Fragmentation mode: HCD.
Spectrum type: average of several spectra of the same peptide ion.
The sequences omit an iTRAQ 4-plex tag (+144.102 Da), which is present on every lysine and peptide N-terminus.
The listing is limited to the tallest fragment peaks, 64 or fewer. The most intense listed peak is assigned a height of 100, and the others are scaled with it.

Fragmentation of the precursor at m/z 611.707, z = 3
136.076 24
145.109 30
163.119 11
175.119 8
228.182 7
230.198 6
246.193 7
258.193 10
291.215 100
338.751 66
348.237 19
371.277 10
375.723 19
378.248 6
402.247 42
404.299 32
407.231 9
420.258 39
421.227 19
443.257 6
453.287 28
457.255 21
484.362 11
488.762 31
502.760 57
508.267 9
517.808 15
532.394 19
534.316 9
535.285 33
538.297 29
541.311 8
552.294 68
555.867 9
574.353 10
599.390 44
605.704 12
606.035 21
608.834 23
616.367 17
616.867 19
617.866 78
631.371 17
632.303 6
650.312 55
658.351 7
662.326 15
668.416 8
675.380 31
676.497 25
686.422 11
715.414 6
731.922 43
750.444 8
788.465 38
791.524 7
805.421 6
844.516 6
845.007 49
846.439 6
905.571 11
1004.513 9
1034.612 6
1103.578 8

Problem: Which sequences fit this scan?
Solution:
1. LILDSLENDKLK (99%)

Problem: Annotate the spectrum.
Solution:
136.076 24 ?
145.109 30 intact tag
163.119 11 ?
175.119 8 ?
228.182 7 ?
230.198 6 a(1)
246.193 7 ?
258.193 10 b(1)
291.215 100 y(1)
338.751 66 y(3)^2
348.237 19 ?
371.277 10 b(2)
375.723 19 ?
378.248 6 ?
402.247 42 ?
404.299 32 y(2)
407.231 9 ?
420.258 39 ?
421.227 19 ?
443.257 6 ?
453.287 28 y(5)^2
457.255 21 ?
484.362 11 b(3)
488.762 31 ?
502.760 57 ?
508.267 9 ?
517.808 15 y(6)^2
532.394 19 ?
534.316 9 ?
535.285 33 ?
538.297 29 ?
541.311 8 ?
552.294 68 ?
555.867 9 ?
574.353 10 y(7)^2
599.390 44 b(4)
605.704 12 precursor-H2O^3
606.035 21 precursor-NH3^3
608.834 23 ?
616.367 17 ?
616.867 19 ?
617.866 78 y(8)^2
631.371 17 ?
632.303 6 ?
650.312 55 ?
658.351 7 ?
662.326 15 ?
668.416 8 b(5)-H2O
675.380 31 y(9)^2
676.497 25 y(3)
686.422 11 b(5)
715.414 6 b(10)^2
731.922 43 y(10)^2
750.444 8 ?
788.465 38 y(11)^2
791.524 7 y(4)
805.421 6 ?
844.516 6 ?
845.007 49 ?
846.439 6 ?
905.571 11 y(5)
1004.513 9 ?
1034.612 6 y(6)
1103.578 8 ?

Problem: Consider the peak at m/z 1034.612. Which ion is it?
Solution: At m/z 1034.612: y(6), corresponding to the last 6 residues (ENDKLK), charge 1+.